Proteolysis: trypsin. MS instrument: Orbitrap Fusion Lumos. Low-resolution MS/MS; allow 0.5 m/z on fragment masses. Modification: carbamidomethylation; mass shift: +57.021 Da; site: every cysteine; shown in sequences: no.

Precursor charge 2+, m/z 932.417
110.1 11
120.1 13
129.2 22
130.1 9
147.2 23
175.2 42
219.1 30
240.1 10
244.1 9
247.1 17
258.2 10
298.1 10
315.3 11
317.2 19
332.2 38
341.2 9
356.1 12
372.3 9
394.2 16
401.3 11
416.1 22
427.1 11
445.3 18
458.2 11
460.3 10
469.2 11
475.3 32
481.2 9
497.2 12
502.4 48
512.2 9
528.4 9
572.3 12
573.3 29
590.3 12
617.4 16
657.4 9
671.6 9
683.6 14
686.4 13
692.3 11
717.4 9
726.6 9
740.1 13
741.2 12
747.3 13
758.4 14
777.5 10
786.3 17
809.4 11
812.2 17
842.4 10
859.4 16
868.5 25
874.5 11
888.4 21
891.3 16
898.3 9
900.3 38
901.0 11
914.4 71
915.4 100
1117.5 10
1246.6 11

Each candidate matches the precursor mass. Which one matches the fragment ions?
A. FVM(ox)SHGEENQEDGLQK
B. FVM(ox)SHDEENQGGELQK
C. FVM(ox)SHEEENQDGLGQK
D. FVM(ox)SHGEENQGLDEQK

Select C (FVM(ox)SHEEENQDGLGQK). The counts of b and y ions that match are 9 for A, 9 for B, 14 for C and 8 for D.

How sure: 0.99
Ions assigned: 110.1 -> H immonium, 147.2 -> y1+, 219.1 -> a2+, 247.1 -> b2+, 258.2 -> y2-NH3+, 332.2 -> y3+, 394.2 -> b3+, 445.3 -> y4+, 481.2 -> b4+, 502.4 -> y5+, 590.3 -> a5+, 617.4 -> y6+, 747.3 -> b6+, 809.4 -> y14++, 842.4 -> y8-NH3+, 1117.5 -> y10+, 1246.6 -> y11+